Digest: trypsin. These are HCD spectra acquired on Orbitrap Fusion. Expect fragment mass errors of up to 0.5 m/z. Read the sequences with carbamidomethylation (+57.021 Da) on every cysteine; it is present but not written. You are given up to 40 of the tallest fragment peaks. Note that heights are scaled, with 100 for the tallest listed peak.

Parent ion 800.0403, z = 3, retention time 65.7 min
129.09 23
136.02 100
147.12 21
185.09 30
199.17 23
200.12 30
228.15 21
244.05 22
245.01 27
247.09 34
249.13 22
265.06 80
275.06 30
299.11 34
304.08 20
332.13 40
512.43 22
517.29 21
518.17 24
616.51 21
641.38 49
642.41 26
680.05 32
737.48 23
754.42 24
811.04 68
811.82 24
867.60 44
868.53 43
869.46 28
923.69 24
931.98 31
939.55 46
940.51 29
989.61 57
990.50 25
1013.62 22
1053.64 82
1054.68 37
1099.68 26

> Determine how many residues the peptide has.
Length: 20 residues.

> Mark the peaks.
147.12 y1, 517.29 y4, 616.51 y5, 680.05 y11 2+, 737.48 y12 2+, 811.04 y13 2+, 867.60 y14 2+, 931.98 y15 2+, 989.61 y16 2+, 1053.64 y18 2+, 129.09 y1-H2O, 275.06 b2-H2O, 332.13 b3-H2O, 518.17 b5-H2O, 265.06 a2, 136.02 imm(Y)

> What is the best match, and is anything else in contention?
EYGADELFDYHDIDVVEQIK - 99%